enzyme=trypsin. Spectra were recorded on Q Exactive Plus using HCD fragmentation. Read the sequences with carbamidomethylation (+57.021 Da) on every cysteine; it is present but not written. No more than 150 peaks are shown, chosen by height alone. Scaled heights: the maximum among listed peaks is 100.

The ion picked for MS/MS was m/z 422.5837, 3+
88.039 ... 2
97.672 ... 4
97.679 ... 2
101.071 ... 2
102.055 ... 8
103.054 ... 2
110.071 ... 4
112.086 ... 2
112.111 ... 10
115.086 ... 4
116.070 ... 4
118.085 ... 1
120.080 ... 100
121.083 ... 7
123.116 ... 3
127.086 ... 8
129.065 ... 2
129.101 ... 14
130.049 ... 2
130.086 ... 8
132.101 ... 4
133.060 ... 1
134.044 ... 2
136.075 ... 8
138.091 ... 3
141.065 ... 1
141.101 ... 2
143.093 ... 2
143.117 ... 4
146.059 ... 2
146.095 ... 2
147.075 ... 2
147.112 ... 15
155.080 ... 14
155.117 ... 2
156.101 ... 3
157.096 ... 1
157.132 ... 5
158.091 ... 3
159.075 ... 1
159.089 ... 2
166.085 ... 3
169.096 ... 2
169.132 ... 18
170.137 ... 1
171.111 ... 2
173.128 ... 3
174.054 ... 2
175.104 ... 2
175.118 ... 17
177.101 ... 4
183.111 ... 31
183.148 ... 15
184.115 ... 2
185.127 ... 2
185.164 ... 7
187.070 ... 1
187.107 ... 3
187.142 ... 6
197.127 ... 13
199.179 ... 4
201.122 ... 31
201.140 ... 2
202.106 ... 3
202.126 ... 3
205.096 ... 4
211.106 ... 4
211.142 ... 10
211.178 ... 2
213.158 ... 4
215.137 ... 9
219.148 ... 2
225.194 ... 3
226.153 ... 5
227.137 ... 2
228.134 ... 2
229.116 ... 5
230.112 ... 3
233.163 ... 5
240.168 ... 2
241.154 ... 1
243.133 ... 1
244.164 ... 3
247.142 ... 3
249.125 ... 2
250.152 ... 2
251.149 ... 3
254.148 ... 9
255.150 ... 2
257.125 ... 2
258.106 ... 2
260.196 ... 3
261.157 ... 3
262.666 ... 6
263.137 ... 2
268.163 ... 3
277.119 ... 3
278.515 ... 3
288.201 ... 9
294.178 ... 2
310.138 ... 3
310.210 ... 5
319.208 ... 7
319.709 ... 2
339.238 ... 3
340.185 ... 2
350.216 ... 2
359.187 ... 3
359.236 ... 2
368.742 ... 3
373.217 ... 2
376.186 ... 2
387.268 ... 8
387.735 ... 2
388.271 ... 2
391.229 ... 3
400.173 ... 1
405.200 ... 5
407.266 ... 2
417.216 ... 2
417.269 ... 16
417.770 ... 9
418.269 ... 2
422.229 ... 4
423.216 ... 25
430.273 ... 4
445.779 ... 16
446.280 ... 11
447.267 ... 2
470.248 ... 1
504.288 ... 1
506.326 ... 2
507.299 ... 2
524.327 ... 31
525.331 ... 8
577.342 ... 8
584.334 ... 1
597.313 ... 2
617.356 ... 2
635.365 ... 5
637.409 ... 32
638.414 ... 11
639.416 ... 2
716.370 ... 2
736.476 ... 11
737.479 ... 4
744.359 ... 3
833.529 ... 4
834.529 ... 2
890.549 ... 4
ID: EVFGPVLHVLR [99%]
Calculated monoisotopic mass: 1264.7292 Da | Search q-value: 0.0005 | Order taken from the database: E1-V2
Peak annotations: 102.055 -> a1+, 110.071 -> imm(H), 112.086 -> imm(R-NH3), 120.080 -> imm(F), 121.083 -> imm(F) iso1, 127.086 -> internal GP-CO, 155.080 -> internal GP, 158.091 -> y1-NH3+, 169.132 -> internal PV-CO, 170.137 -> internal PV-CO iso1, 175.118 -> y1+, 177.101 -> internal FG-CO, 185.164 -> internal VL-CO, 197.127 -> internal PV, 201.122 -> a2+, 202.126 -> a2+ iso1, 205.096 -> internal FG, 211.106 -> b2-H2O+, 213.158 -> internal VL, 219.148 -> internal VF-CO, 229.116 -> b2+, 247.142 -> internal VF, 251.149 -> internal LH, 254.148 -> internal GPV, 255.150 -> internal GPV iso1, 262.666 -> y4++, 288.201 -> y2+, 310.210 -> internal PVL, 319.208 -> y5++, 319.709 -> y5++ iso1, 350.216 -> internal VLH, 368.742 -> y6++, 376.186 -> b3+, 387.268 -> y3+, 388.271 -> y3+ iso1, 417.269 -> y7++, 417.770 -> y7++ iso1, 418.269 -> y7++ iso2, 445.779 -> y8++, 446.280 -> y8++ iso1, 447.267 -> internal PVLH, 507.299 -> y4-NH3+, 524.327 -> y4+, 525.331 -> y4+ iso1, 637.409 -> y5+, 638.414 -> y5+ iso1, 639.416 -> y5+ iso2, 736.476 -> y6+, 737.479 -> y6+ iso1, 833.529 -> y7+, 834.529 -> y7+ iso1, 890.549 -> y8+